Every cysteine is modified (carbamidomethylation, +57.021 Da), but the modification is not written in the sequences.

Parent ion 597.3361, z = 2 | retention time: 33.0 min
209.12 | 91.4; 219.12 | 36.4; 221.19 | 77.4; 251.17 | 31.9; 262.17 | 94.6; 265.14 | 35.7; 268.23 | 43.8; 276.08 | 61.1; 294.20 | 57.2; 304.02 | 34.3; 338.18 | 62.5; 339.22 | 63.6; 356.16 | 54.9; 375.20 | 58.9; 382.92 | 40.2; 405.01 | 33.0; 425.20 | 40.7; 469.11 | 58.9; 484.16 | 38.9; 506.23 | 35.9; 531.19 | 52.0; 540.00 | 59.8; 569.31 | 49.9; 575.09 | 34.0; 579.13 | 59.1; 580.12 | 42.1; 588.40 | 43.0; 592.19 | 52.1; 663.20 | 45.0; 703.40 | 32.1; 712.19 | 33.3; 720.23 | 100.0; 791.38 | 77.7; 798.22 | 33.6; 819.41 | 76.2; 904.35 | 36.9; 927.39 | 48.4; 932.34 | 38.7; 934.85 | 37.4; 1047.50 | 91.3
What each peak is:
- 262.17: y2
- 268.23: b2
- 375.20: y3
- 531.19: y5
- 588.40: precursor-H2O^2
- 592.19: b6
- 663.20: b7
- 720.23: b8
- 819.41: b9
- 932.34: b10
- 1047.50: b11
Best hit: [-17.0265]-QRGPAVAGVLDK
Probability: 0.99
Modifications: cyclisation to pyroglutamate on the N-terminus | Explained intensity: 33% | Backbone bonds with an ion: 7 of 11 | Neutral mass: 1192.658 Da | Order not shown by the fragments: Q1-R2, G3-V6

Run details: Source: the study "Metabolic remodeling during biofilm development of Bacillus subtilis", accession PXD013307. Biological source: Bacillus subtilis subsp. subtilis NCIB 3610 = ATCC 6051 = DSM 10. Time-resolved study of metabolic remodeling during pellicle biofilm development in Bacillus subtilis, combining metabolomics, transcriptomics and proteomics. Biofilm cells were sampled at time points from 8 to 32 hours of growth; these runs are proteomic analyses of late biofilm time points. Cell pellets lysed in 6 M guanidine HCl with heating, methanol precipitation, reduction/alkylation (TCEP/CAA) in urea, overnight trypsin digestion, Strata-X desalting; peptides analysed by nanoLC-MS/MS on Orbitrap instruments. Conditions of this sample: strain: NCIB 3610; material: pellicle biofilm cells; time: 28 h. Proteolysis: trypsin. Fragment ions were generated by HCD. Expect fragment mass errors of up to 0.5 m/z.